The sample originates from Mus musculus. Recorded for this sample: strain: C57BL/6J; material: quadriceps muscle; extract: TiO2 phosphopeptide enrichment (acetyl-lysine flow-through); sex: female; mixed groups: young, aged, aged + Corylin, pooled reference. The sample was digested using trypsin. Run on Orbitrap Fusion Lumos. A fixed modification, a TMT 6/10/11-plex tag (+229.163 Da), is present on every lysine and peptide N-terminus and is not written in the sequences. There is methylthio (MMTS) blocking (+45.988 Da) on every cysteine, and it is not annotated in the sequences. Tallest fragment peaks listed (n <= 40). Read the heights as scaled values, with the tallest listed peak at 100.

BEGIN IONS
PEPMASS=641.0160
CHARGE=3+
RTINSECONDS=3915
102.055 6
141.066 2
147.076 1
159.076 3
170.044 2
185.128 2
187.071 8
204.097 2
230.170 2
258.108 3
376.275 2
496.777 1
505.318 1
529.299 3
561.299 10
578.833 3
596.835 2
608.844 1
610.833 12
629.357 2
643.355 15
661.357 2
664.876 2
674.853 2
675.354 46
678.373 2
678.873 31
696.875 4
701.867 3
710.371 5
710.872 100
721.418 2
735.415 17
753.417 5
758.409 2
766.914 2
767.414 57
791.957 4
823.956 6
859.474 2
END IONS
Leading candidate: M(ox)KEEEVEALLAGQ
Est. probability: 99%
Chemical formula: C77[13C]8H143N17[15N]2O28S
Theoretical neutral mass: 1920.0280 Da
Precursor error: -0.9 ppm
Bond coverage: 9 of 12
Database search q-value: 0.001
Species: Mus musculus
Termini: one end was not made by the enzyme
Order taken from the database: M1-E4
Peak labels:
b8++: 710.872
b9++: 767.414
b7++: 675.354
b6++: 610.833
b5++: 561.299
y2-NH3: 187.071
b10++: 823.956
imm(E): 102.055
y3-NH3: 258.108
b8-H2O++: 701.867
b9-H2O++: 758.409
y2: 204.097
cleaved tag: 230.170
int AL: 185.128
b11++: 859.474
b4++: 496.777
y1: 147.076